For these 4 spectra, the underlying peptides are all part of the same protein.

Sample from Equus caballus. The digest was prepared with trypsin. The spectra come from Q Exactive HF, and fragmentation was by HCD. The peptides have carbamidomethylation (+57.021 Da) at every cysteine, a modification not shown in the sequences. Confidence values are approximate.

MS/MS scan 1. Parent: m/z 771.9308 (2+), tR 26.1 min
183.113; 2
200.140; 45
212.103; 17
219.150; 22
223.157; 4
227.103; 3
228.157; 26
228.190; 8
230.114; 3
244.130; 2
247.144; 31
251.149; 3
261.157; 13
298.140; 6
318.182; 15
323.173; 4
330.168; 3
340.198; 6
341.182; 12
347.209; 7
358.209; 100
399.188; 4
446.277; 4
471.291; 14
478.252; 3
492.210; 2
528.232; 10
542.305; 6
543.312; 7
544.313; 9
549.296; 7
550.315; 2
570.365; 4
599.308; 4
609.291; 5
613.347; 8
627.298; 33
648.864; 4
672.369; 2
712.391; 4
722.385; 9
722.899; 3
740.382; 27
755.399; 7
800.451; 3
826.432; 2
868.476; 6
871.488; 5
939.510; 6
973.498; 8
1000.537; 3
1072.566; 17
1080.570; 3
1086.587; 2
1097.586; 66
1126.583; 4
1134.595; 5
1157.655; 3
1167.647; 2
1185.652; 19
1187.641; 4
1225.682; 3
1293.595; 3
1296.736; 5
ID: VFAKPEATEVIPNK
Posterior probability: 99%
Close rivals: none found
Labelled peaks:
200.14 → int AK
212.10 → int PN
219.15 → a2
227.10 → int PE
244.13 → y2-NH3
247.14 → b2
261.16 → y2
298.14 → int PEA
318.18 → b3
330.17 → int TEV
340.20 → y3-H2O
341.18 → y3-NH3
347.21 → int FAK
358.21 → y3
399.19 → int PEAT
446.28 → b4
471.29 → y4
478.25 → b9-H2O++
528.23 → int PEATE
549.30 → y10++
570.37 → y5
613.35 → y11++
627.30 → int PEATEV
648.86 → y12++
672.37 → b6
722.39 → y13++
800.45 → y7
871.49 → y8
973.50 → b9
1000.54 → y9
1072.57 → b10
1080.57 → y10-NH3
1097.59 → y10
1157.66 → a11
1167.65 → b11-H2O
1185.65 → b11
1225.68 → y11

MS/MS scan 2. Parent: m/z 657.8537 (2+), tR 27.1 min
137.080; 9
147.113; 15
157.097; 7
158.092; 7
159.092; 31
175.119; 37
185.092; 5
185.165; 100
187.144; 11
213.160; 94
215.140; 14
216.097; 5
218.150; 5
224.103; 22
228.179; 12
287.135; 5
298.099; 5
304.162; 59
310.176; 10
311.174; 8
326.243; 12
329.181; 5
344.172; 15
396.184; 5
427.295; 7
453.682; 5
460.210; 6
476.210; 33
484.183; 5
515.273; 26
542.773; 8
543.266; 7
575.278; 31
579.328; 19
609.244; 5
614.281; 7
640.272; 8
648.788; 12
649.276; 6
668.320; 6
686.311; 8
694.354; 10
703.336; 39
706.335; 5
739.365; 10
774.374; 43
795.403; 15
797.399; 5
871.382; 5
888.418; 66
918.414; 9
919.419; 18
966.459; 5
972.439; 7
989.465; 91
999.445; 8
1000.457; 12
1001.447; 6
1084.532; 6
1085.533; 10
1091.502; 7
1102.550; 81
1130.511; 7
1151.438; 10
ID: LVLTNAQVGDER
Posterior probability: 99%
Close rivals: none found
Labelled peaks:
157.10 → int VG
158.09 → y1-NH3
175.12 → y1
185.17 → a2
187.14 → int LT-CO
213.16 → b2
215.14 → int LT
216.10 → int TN
287.14 → y2-NH3
304.16 → y2
311.17 → int LTN-H2O
326.24 → b3
329.18 → int LTN
427.30 → b4
476.21 → y4
542.77 → y10-H2O++
543.27 → y10-NH3++
575.28 → y5
686.31 → y6-NH3
703.34 → y6
774.37 → y7
888.42 → y8
972.44 → y9-NH3
989.47 → y9
1084.53 → y10-H2O
1085.53 → y10-NH3
1102.55 → y10

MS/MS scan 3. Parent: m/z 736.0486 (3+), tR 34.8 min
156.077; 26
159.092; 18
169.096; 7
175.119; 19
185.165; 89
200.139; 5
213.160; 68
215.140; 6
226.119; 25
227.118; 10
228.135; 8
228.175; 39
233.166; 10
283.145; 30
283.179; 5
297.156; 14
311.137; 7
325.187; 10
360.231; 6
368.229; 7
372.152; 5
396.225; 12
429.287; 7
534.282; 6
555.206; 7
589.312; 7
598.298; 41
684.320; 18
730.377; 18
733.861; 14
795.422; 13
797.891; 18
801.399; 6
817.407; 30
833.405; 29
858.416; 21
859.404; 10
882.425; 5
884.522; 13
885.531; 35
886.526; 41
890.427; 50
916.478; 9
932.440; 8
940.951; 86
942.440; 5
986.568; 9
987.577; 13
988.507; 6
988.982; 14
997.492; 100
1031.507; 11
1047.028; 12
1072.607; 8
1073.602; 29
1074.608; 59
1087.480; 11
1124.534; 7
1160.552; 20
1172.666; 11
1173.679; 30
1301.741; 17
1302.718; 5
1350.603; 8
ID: LVLTNAQVGDERDYVCVVR
Posterior probability: 99%
Close rivals: none found
Labelled peaks:
175.12 → y1
185.17 → a2
200.14 → int QV-CO
213.16 → b2
215.14 → int LT
228.14 → int QV
598.30 → y9++
684.32 → y11++
730.38 → precursor-NH3+++
733.86 → y12++
795.42 → y6
797.89 → y13++
833.41 → y14++
890.43 → y15++
932.44 → y16-NH3++
940.95 → y16++
988.98 → y17-NH3++
997.49 → y17++
1047.03 → y18++
1350.60 → y11-NH3

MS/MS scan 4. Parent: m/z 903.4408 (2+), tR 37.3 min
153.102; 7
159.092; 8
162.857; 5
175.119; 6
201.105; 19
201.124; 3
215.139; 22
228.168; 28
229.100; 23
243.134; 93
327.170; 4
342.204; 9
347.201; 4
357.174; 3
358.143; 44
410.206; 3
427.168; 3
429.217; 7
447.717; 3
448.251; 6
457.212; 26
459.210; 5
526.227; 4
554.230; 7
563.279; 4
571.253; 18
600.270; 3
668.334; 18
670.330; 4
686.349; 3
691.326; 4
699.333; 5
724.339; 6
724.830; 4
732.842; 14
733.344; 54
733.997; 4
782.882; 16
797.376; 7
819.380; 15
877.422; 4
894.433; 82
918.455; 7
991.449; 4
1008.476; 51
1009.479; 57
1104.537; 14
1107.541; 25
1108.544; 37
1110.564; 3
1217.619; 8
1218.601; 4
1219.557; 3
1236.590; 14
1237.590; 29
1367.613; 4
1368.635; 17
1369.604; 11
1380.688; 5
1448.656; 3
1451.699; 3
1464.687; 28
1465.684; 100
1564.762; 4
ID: LEVPMEVNPEGYTATR
Posterior probability: 99%
Close rivals: none found
Labelled peaks:
175.12 → y1
215.14 → a2
243.13 → b2
342.20 → b3
347.20 → y3
358.14 → int PME
447.72 → y8++
448.25 → y4
457.21 → int EVPM
571.25 → int PMEVN
668.33 → y6
699.33 → b6
724.34 → y13-NH3++
732.84 → y13++
797.38 → y7
894.43 → y8
991.45 → y9-NH3
1008.48 → y9
1009.48 → y9 13C
1107.54 → y10
1219.56 → y11-NH3
1236.59 → y11
1367.61 → y12
1464.69 → y13

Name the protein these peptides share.
Basal cell adhesion molecule (BCAM, A0A9L0SUV9).

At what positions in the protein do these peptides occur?
LVLTNAQVGDER (129-140), LVLTNAQVGDERDYVCVVR (129-147), VFAKPEATEVIPNK (162-175), LEVPMEVNPEGYTATR (211-226).

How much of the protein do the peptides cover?
The coverage comes to 49 of 647 residues, or 8%.